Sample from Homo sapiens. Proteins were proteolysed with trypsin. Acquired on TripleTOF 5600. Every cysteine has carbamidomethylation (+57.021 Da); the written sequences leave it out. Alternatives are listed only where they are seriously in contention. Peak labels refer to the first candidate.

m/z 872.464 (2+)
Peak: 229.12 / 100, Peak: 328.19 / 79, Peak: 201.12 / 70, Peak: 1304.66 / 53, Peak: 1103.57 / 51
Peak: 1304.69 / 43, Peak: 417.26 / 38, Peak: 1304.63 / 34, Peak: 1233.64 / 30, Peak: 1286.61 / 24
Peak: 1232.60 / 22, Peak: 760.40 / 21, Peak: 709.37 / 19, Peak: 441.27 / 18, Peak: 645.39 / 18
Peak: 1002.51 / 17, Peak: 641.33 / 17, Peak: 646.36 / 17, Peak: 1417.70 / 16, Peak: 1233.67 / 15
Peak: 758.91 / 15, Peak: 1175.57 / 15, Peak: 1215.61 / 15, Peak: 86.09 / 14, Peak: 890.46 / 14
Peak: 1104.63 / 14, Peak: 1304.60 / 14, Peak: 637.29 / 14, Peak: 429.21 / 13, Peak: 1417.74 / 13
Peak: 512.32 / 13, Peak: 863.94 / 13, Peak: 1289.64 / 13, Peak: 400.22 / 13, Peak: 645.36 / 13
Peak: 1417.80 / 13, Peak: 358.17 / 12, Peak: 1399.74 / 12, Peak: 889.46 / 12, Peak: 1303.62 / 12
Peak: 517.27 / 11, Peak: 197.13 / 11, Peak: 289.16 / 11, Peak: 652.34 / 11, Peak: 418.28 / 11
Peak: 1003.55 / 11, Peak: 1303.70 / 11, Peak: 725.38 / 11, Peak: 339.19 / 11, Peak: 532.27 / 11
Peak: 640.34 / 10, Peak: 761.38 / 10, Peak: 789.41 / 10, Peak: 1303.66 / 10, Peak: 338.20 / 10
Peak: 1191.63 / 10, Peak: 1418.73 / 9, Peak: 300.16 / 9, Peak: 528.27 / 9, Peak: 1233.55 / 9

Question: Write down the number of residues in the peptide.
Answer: 15 amino acid residues.

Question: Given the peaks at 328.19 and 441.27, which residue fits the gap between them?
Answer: For a gap of 113.08, the match is leucine or isoleucine (L/I), with residue mass 113.08.

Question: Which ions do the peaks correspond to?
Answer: 86.09 Imm-L/I; 201.12 a2; 229.12 b2; 328.19 b3; 400.22 y3-NH3; 417.26 y3; 441.27 b4; 512.32 b5; 532.27 y4; 645.36 y5; 652.34 y11²⁺; 760.40 y6; 863.94 precursor-NH3²⁺; 1002.51 y8; 1103.57 y9; 1232.60 y10; 1286.61 y11-NH3; 1303.66 y11

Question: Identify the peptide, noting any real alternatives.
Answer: DIVIAETLEDLDRNK
Reliability: 0.99